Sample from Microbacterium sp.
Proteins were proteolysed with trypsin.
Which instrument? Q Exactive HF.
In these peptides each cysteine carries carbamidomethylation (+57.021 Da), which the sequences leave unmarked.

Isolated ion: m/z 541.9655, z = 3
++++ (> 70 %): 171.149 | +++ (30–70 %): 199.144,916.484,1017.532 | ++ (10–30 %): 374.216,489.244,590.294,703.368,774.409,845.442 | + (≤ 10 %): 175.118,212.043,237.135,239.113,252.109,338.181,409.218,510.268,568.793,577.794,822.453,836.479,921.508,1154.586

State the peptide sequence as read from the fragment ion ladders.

In neutral form, the 3+ precursor at m/z 541.9655 has a mass of 1622.875 Da.

The y series goes from the C-terminus, and its starting value is water plus a proton (19.018):
y1 175.118: +156.100 = R
y3 374.216: +199.098 = a gap that may be A + Q (this step gives no order)
y4 489.244: +115.028 = D
y5 590.294: +101.050 = T
y6 703.368: +113.074 = L/I
y7 774.409: +71.041 = A
y8 845.442: +71.033 = A
y9 916.484: +71.042 = A
y10 1017.532: +101.048 = T
y11 1154.586: +137.054 = H
Last y -> MH+ (whole peptide): 469.30 = a stretch that the mass alone does not identify

Stepping through the b ions from the N-terminus, beginning from a proton (1.007):
b2 199.144: +198.137 = maybe V + V
b 921.508: +722.364 = a stretch that the mass alone does not identify

Between the cleavages of b 199.144 and y 1154.586, by the precursor mass: 271.16 = a stretch that the mass alone does not identify

From these steps alone: (198.137 Da)(271.16 Da)HTAAALTD(199.098 Da)R. L = Leu or Ile.

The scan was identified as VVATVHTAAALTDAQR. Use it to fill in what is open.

VV accounts for the 198.137 gap (calc. 198.137).
ATV accounts for the 271.16 gap (calc. 271.153).
AQ accounts for the 199.098 gap (calc. 199.096).
Total: 1622.874 Da calculated, 1622.875 Da from the precursor.

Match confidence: 0.99
Ions assigned: a2 at 171.149, y1 at 175.118, b2 at 199.144, internal VH at 237.135, internal HT at 239.113, internal TVH at 338.181, y3 at 374.216, internal ATVH at 409.218, y4 at 489.244, y11-H2O 2+ at 568.793, y11 2+ at 577.794, y5 at 590.294, y6 at 703.368, y7 at 774.409, y8 at 845.442, y9 at 916.484, b10 at 921.508, y10 at 1017.532, y11 at 1154.586